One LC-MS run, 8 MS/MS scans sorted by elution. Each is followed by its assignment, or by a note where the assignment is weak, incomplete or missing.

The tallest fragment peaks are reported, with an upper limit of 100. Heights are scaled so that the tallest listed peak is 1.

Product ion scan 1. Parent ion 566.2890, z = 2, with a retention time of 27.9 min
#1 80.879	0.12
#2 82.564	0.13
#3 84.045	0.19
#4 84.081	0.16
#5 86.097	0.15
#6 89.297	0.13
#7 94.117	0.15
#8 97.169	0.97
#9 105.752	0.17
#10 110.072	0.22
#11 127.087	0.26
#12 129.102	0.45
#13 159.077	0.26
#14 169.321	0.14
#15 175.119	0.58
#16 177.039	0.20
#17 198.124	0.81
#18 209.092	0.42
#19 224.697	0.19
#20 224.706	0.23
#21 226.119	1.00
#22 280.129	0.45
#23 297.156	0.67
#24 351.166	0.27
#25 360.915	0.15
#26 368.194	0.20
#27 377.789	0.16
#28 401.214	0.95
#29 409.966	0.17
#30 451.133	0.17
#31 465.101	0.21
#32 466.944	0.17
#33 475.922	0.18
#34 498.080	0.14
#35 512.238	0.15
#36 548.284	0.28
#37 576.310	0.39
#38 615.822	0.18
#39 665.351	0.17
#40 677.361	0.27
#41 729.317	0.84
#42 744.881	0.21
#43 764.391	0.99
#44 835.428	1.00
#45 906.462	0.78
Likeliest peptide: [Delta:H(2)C(2)]-QAAASTSTAAAR
Posterior probability: 65%
Not ruled out: none of these (prob. 35%)
Observed mass: 1130.563 Da
Ions assigned: Imm-Q-NH3 84.045, a1 127.087, int. AS 159.077, y1 175.119, a2 198.124, b2-NH3 209.092, b2 226.119, b3-NH3 280.129, b3 297.156, b4-NH3 351.166, b4 368.194, y6 576.310, y7 677.361, y8 764.391, y9 835.428, y10 906.462

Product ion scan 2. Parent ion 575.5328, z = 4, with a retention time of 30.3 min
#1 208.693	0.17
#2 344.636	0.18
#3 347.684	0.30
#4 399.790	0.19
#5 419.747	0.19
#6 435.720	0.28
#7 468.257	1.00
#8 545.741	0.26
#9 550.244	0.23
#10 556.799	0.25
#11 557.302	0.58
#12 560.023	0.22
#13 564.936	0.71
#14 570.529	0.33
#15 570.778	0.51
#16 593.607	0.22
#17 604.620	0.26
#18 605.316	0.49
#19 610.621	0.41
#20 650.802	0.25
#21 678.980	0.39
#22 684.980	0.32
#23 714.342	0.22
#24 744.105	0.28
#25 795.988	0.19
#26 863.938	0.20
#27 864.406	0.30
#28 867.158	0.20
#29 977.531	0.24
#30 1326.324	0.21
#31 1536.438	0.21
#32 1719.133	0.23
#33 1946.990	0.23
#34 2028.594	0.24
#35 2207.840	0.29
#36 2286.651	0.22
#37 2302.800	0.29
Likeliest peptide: RVPDHHQLDSDTTTHSHSVK with an M+2 precursor
Posterior probability: 90%
Not ruled out: none in contention
Modifications: none
Protein match: Toutatis, isoform E (tou, A8DYA3)
Taxon: Drosophila melanogaster
Observed mass: 2298.102 Da (M+2 peak)
Ions assigned: y6++ 347.684, b7++ 435.720, b4 468.257, y5 557.302, y15+++ 564.936, precursor-H2O++++ 570.529, precursor-NH3++++ 570.778, b5 605.316, y16+++ 610.621, b11++ 650.802, y13++ 714.342

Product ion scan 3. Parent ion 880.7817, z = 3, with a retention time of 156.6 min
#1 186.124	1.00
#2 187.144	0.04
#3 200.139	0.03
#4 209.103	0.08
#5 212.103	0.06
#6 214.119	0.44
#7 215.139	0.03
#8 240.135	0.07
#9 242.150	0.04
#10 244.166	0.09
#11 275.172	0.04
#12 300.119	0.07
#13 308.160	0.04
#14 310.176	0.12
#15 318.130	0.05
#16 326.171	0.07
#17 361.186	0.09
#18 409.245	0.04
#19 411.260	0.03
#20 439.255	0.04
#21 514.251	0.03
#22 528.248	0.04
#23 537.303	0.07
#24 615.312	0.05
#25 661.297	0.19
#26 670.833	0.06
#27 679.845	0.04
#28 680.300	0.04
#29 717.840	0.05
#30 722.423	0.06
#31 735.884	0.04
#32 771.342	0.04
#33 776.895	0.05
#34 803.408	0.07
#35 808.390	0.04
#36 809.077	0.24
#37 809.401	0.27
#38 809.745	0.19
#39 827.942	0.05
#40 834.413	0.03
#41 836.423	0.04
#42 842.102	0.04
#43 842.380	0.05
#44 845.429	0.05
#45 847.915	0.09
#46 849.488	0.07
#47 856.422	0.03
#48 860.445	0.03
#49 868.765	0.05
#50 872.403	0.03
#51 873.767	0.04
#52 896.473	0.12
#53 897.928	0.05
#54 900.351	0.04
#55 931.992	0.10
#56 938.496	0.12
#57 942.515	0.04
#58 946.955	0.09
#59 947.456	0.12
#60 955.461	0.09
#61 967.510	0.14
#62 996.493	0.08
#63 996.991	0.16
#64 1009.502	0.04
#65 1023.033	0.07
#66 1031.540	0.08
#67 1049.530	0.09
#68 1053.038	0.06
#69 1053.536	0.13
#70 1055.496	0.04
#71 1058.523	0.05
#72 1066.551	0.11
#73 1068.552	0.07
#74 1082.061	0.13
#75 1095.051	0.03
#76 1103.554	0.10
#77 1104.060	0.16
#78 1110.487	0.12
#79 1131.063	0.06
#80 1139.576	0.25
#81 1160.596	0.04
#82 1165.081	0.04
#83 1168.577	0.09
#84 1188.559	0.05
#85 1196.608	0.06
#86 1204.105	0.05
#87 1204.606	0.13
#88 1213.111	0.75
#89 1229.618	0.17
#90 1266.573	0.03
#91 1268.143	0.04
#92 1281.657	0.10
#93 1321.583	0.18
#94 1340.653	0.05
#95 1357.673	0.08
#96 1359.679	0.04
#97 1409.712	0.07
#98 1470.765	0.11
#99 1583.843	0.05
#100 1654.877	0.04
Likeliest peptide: NVFDTQAAHAILQYQESGKQVYK with an M+2 precursor
Posterior probability: 99%
Not ruled out: none in contention
Modifications: none
Protein match: RE33408p (egl, Q7YU43)
Taxon: Drosophila melanogaster
Observed mass: 2639.323 Da (M+2 peak)
Ions assigned: a2 186.124, int. AH 209.103, b2 214.119, int. LQ 242.150, y2 310.176, b3 361.186, y3 409.245, b10++ 528.248, y4 537.303, y10++ 615.312, y11-NH3++ 670.833, y6 722.423, y12++ 735.884, y21+++ 809.077, y14++ 827.942, y22+++ 842.102, y15++ 896.473, y16++ 931.992, y8 938.496, y17++ 967.510, y18-NH3++ 1023.033, y18++ 1031.540, y9-NH3 1049.530, b10 1055.496, y9 1066.551, y19++ 1082.061, y20-NH3++ 1131.063, y20++ 1139.576, b21++ 1165.081, b11 1168.577, y21-H2O++ 1204.105, y21-NH3++ 1204.606, y21++ 1213.111, y10 1229.618, b12 1281.657, y11-NH3 1340.653, y11 1357.673, b13 1409.712, y12 1470.765, y13 1583.843, y14 1654.877

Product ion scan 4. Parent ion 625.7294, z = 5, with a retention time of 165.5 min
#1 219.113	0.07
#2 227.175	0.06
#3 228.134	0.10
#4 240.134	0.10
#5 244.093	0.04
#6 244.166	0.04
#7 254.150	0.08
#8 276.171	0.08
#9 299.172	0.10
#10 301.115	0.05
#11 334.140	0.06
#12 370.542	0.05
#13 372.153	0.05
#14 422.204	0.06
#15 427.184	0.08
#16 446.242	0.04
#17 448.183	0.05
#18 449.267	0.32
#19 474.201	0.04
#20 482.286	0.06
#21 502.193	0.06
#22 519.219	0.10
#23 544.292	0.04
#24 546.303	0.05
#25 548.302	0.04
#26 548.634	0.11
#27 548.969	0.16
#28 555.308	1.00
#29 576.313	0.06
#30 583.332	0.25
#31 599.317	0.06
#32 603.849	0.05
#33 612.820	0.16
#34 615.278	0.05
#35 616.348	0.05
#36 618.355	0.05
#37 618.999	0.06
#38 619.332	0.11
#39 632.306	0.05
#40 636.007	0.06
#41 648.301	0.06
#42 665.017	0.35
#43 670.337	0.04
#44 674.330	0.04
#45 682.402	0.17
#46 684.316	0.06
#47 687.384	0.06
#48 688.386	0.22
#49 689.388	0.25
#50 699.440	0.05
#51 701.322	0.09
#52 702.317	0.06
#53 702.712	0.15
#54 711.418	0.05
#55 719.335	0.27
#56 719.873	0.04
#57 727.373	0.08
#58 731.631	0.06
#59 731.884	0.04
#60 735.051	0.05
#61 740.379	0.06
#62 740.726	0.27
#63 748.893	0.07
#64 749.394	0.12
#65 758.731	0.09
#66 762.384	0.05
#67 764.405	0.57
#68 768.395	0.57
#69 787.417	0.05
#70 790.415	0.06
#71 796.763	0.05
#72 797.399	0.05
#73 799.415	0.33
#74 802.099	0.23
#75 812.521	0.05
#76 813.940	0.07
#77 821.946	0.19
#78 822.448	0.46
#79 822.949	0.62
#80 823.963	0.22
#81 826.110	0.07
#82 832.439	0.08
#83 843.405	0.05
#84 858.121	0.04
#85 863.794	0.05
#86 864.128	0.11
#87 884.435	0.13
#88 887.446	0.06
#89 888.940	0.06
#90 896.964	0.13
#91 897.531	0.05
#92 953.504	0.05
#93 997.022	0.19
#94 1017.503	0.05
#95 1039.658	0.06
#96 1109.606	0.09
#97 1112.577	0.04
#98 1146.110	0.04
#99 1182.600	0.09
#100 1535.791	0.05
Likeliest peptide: SIFGENALANLSIEKPVDDPDSKVTGHIR with an M+2 precursor
Posterior probability: 99%
Not ruled out: none in contention
Modifications: none
Protein match: Coatomer subunit beta (betaCOP, P45437)
Taxon: Drosophila melanogaster
Observed mass: 3123.611 Da (M+2 peak)
Ions assigned: int. NL 228.134, int. EN 244.093, int. NAL 299.172, int. GEN 301.115, int. FGE 334.140, y10+++ 370.542, int. GENA 372.153, int. PVDD 427.184, int. FGEN 448.183, y8++ 449.267, y4 482.286, y10-H2O++ 546.303, y10++ 555.308, y5 583.332, y11++ 612.820, y17+++ 636.007, b6 648.301, y18+++ 665.017, y12++ 670.337, y6 682.402, b7-H2O 701.322, b7-NH3 702.317, y19+++ 702.712, b7 719.335, y13++ 719.873, y20+++ 740.726, y21+++ 764.405, y14++ 768.395, y22+++ 802.099, y15++ 832.439, y24+++ 863.794, y24+++ M+1 864.128, y16++ 896.964, y8 897.531, y17++ 953.504, y18++ 997.022, b10 1017.503, y10 1109.606, b11-H2O 1112.577, y21++ 1146.110, y14 1535.791

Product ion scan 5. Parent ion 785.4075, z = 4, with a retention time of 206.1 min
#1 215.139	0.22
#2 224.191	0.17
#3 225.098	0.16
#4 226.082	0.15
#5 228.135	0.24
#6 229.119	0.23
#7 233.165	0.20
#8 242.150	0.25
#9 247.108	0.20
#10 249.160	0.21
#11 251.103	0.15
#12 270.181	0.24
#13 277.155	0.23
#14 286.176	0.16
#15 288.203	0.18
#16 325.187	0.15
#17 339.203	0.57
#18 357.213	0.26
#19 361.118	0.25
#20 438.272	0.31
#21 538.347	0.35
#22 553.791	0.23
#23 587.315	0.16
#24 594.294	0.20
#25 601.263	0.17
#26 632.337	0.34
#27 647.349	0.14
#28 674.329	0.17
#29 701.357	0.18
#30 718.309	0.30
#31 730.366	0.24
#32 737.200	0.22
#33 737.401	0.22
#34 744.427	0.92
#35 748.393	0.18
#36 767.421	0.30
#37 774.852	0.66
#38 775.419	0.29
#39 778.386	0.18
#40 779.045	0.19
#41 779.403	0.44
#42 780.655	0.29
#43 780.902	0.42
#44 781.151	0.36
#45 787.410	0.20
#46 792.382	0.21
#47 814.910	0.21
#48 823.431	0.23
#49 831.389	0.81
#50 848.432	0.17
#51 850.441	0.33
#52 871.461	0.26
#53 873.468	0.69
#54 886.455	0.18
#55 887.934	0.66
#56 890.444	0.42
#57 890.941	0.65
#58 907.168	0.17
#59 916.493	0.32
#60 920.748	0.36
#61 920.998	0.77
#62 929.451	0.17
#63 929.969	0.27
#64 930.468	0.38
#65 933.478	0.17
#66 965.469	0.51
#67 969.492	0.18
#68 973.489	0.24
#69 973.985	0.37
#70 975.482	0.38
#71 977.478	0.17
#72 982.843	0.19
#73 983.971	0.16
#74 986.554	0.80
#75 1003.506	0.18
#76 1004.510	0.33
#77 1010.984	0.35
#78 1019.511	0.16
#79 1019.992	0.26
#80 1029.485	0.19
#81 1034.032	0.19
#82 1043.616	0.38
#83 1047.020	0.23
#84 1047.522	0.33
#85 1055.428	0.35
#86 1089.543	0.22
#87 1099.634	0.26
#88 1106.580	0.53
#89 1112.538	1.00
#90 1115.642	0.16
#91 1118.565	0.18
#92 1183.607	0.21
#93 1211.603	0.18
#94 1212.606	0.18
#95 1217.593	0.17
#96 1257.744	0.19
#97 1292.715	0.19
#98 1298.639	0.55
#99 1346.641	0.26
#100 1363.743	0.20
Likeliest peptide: KSELSM[Oxidation]DHEQYALILYTILEPEKATAK with an M+1 precursor
Posterior probability: 90%
Not ruled out: none in contention
Modifications: oxidation on M6
Protein match: HEAT repeat-containing protein 1 homolog (Heatr1, Q9VM75)
Taxon: Drosophila melanogaster
Observed mass: 3137.601 Da (M+1 peak)
Ions assigned: b10++ 601.263, b12++ 718.309, y7 744.427, b13++ 774.852, precursor-H2O++++ 780.655, precursor-NH3++++ 780.902, precursor-NH3++++ M+1 781.151, b14++ 831.389, y8 873.468, b15++ 887.934, y9 986.554, b17-H2O++ 1010.984, b17++ 1019.992, y10 1099.634, y12 1363.743

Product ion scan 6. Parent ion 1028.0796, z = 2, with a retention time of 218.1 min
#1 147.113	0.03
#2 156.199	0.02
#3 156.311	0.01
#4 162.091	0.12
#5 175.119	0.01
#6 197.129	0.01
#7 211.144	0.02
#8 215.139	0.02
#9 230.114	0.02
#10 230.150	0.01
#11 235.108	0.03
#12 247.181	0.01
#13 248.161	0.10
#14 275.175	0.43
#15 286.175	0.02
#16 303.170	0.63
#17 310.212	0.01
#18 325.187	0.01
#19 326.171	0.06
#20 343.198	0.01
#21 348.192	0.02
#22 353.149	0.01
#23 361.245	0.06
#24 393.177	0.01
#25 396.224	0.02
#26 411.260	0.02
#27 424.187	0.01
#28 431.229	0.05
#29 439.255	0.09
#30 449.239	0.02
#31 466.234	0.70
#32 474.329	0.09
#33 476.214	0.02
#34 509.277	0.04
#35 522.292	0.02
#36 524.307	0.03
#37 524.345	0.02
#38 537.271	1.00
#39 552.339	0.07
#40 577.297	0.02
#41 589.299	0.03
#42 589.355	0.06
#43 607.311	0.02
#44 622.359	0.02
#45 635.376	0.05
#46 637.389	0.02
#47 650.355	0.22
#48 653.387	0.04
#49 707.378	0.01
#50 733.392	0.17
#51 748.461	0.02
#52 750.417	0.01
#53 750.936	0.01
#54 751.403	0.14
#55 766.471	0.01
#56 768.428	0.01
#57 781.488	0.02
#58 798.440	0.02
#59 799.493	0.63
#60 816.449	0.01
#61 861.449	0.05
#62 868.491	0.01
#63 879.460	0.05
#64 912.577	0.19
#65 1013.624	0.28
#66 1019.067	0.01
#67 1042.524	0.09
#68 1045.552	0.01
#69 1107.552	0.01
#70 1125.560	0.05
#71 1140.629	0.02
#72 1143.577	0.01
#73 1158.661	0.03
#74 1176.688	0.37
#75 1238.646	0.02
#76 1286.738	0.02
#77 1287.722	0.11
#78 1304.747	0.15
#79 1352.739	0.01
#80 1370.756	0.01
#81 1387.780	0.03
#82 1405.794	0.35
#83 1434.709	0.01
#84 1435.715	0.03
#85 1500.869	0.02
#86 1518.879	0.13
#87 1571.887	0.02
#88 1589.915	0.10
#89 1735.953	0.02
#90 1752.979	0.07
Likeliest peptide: [Delta:H(2)C(2)]-IYYALTQYTLPLDLITK
Posterior probability: 90%
Not ruled out: none in contention
Modifications: an acetaldehyde adduct on the N-terminus
Error: +5.2 ppm
Protein match: GH01576p (msk, Q86NK4)
Taxon: Drosophila melanogaster
Observed mass: 2054.145 Da
Ions assigned: y1 147.113, int. LT-H2O 197.129, int. LP 211.144, int. LT 215.139, int. TQ 230.114, y2-H2O 230.150, int. YA 235.108, y2 248.161, a2 275.175, int. ALT 286.175, b2 303.170, int. LTQ-H2O 325.187, int. PLD 326.171, int. LTQ 343.198, int. YAL 348.192, y3 361.245, int. TQY 393.177, int. LPLD 439.255, int. YALT 449.239, b3 466.234, y4 474.329, a4 509.277, b4 537.271, int. PLDLI 552.339, y5 589.355, a5 622.359, b5 650.355, int. PLDLIT 653.387, b6-H2O 733.392, y13-H2O++ 750.936, b6 751.403, y7-H2O 781.488, y7 799.493, b7-H2O 861.449, b7 879.460, y8 912.577, y9 1013.624, precursor-H2O++ 1019.067, b8 1042.524, b9-H2O 1125.560, b9 1143.577, y10 1176.688, b10-H2O 1238.646, y11-H2O 1286.738, y11-NH3 1287.722, y11 1304.747, y12-H2O 1387.780, y12 1405.794, y13-H2O 1500.869, y13 1518.879, y14 1589.915, y15-NH3 1735.953, y15 1752.979

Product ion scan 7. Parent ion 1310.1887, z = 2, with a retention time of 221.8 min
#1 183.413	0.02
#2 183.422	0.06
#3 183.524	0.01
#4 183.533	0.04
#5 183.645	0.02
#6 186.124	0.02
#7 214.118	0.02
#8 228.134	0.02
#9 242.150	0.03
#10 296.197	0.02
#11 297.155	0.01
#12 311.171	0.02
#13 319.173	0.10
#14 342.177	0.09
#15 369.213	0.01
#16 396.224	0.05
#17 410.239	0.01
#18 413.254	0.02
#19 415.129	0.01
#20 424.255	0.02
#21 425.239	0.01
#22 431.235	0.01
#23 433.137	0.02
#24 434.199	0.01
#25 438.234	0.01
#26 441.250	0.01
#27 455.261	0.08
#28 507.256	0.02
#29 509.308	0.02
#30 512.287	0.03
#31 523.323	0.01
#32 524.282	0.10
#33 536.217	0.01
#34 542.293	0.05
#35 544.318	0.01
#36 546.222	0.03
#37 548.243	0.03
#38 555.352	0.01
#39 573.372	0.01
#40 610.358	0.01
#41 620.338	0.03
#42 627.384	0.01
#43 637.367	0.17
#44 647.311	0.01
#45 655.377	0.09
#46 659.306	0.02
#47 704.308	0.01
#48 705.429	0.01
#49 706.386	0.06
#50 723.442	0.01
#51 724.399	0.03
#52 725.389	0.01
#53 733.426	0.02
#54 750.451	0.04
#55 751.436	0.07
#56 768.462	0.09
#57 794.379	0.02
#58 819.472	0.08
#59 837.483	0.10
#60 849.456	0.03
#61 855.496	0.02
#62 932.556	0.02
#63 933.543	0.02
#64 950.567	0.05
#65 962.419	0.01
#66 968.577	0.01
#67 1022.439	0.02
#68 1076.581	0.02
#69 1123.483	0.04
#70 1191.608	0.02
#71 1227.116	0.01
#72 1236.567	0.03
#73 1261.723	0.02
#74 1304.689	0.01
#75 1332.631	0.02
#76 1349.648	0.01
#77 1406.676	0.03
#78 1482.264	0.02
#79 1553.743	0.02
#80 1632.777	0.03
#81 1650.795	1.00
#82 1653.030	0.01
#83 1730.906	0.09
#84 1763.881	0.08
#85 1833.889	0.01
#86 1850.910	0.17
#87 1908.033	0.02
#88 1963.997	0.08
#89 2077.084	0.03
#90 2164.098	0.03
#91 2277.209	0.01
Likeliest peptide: NVQLSLLSIPFGLLTC[Nethylmaleimide]FVNDGSR with an M+1 precursor
Posterior probability: 99%
Not ruled out: none in contention
Modifications: N-ethylmaleimide on C16
Protein match: EG:100G10.5 protein (Ugalt, O76865)
Taxon: Drosophila melanogaster
Observed mass: 2618.363 Da (M+1 peak)
Ions assigned: a2 186.124, b2 214.118, int. VQ 228.134, int. QL 242.150, y3 319.173, b3 342.177, y4 434.199, b4-NH3 438.234, b4 455.261, b5-H2O 524.282, b5 542.293, y5 548.243, a6 627.384, b6-H2O 637.367, y6 647.311, b6 655.377, b7-H2O 750.451, b7-NH3 751.436, b7 768.462, y7 794.379, b8-H2O 837.483, b8 855.496, b9-H2O 950.567, b9 968.577, y8 1022.439, y9 1123.483, y10 1236.567, y11-NH3 1332.631, y11 1349.648, y12 1406.676, y13 1553.743, y14-H2O 1632.777, y14 1650.795, y15 1763.881, y16-NH3 1833.889, y16 1850.910, y17 1963.997, y18 2077.084, y19 2164.098, y20 2277.209

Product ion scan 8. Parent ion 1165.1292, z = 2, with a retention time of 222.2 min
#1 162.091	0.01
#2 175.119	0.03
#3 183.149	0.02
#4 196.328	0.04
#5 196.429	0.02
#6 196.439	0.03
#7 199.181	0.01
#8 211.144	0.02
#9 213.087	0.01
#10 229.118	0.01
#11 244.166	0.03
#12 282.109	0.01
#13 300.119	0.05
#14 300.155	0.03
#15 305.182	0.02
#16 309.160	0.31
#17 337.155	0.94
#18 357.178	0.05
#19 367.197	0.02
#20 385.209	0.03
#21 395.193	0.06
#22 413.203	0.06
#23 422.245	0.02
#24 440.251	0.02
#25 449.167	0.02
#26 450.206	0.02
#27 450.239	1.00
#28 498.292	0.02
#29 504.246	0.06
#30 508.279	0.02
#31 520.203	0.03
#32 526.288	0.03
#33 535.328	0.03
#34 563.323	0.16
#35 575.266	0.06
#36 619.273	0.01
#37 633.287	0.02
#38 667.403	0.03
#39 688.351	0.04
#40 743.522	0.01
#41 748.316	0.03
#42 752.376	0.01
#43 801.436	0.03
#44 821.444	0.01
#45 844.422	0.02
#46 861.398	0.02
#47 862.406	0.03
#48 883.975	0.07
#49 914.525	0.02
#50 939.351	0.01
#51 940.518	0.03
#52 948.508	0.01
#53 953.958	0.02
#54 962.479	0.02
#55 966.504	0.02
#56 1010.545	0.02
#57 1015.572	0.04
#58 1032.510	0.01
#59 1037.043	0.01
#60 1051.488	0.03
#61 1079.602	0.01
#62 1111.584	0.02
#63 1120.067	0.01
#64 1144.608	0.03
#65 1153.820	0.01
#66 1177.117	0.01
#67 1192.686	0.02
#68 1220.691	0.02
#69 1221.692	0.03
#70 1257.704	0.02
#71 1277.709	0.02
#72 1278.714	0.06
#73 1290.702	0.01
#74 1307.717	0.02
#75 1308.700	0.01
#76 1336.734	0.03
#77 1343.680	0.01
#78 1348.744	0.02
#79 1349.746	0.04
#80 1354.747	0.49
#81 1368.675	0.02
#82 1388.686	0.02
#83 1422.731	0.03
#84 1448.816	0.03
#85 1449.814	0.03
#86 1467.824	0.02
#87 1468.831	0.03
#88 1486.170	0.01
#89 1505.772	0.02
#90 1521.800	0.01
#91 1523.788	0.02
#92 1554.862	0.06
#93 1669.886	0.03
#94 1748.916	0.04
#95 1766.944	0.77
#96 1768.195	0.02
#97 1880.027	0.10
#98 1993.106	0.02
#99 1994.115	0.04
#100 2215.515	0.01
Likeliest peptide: [Delta:H(2)C(2)]-YFILPDSLPLETLLIDDTPK
Posterior probability: 90%
Not ruled out: none in contention
Modifications: an acetaldehyde adduct on the N-terminus
Error: -2.8 ppm
Protein match: Probable small nuclear ribonucleoprotein Sm D1 (SmD1, Q9VU02)
Taxon: Drosophila melanogaster
Observed mass: 2328.244 Da
Ions assigned: a1 162.091, int. LP-CO 183.149, int. LP 211.144, int. PD 213.087, int. ID 229.118, y2 244.166, int. PDS-H2O 282.109, int. PDS 300.119, a2 309.160, b2 337.155, int. LPDS 413.203, a3 422.245, b3 450.239, a4 535.328, b4 563.323, y5 575.266, int. PLETLL 667.403, y6 688.351, y7 801.436, b7-H2O 844.422, y16++ 883.975, y8 914.525, y17++ 940.518, y9 1015.572, y10 1144.608, y11 1257.704, y12-H2O 1336.734, y12 1354.747, y13-H2O 1449.814, y13 1467.824, y13 M+1 1468.831, y14 1554.862, y15 1669.886, y16 1766.944, y17 1880.027, y18 1993.106, y18 M+1 1994.115

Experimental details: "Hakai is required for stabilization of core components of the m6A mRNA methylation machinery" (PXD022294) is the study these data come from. Organism of origin: Drosophila melanogaster. Sample details: strain: S2R+; material: cells; genotype: control knockdown (lacZ dsRNA). Proteins were proteolysed with trypsin. Instrument and fragmentation method: Q Exactive Plus, HCD.